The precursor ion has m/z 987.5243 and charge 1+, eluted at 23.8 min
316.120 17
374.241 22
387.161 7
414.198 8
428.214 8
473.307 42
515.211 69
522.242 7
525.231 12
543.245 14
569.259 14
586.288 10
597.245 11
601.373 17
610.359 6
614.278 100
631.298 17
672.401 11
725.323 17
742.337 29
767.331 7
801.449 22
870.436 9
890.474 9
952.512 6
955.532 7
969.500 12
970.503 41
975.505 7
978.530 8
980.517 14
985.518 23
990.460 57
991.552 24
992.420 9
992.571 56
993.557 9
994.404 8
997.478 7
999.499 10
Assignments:
y3 +QKV: 374.241
y4 +V: 473.307
y5 +Q: 601.373
y6 +A: 672.401
y7 +E: 801.449
b3 +ADE: 316.120
b5 +AQ: 515.211
b6 +V: 614.278
b7 +Q: 742.337
b8 +K: 870.436
b6-NH3: 597.245
b7-NH3: 725.323
a6: 586.288
parent-H2O: 969.500
parent-NH3: 970.503
EAQV internal: 428.214
Possible identities:
* ADEAQVQKV - almost certain, 99%
Modified residues: none | Elemental formula: C41H70N12O16 | Error: +13.9 ppm | Species: Homo sapiens | Measured neutral mass: 986.517 Da | Residues whose order the peaks leave open: A1-D2

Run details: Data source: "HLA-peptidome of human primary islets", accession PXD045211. The sample material stems from Homo sapiens. The sample: material: pancreatic islets; clinical group: non-diabetic donor; treatment: none (untreated); extract: HLA class I-bound peptides (W6/32 immunoprecipitation). Protease treatment was omitted before the peptides were measured. The instrument in this experiment was timsTOF SCP.